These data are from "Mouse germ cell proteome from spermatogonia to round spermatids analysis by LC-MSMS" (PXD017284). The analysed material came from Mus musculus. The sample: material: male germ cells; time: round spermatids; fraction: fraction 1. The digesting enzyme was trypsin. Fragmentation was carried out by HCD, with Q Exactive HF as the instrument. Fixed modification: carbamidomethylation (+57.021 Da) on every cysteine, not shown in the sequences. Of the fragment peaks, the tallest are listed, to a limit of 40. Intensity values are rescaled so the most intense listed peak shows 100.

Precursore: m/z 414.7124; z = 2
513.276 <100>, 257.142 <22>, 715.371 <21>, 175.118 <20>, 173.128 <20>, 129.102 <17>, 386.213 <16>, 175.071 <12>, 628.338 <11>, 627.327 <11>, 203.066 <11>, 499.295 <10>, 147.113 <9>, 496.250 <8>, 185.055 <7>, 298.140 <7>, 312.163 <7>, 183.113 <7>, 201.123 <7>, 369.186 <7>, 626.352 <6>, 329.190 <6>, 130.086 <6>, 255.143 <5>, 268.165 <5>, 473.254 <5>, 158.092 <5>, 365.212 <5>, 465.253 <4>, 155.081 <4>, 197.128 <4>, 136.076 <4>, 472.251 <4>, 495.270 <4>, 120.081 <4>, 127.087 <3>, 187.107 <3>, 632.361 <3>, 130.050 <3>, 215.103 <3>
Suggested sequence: DSLPSGPR
P(correct): 95%
Alternatives: n/a
Modifications: none | Calculated monoisotopic mass: 827.4137 Da | Matched intensity: 61% | Bond coverage: 4 of 7 | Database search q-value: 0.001 | Protein's organism: Mus musculus | Observed mass: 827.410 Da | Residues whose order the peaks leave open: D1-S2, P4-S5, G6-P7
Peak annotations:
y5	513.276
y5^2	257.142
y1	175.118
internal SL-28	173.128
a2	175.071
b2	203.066
y5-17	496.250
b2-18	185.055
b3-18	298.140
y3-17	312.163
internal SL-18	183.113
internal SL	201.123
y3	329.190
y2-17	255.143
y1-17	158.092
internal GP	155.081
y5-18	495.270
internal GP-28	127.087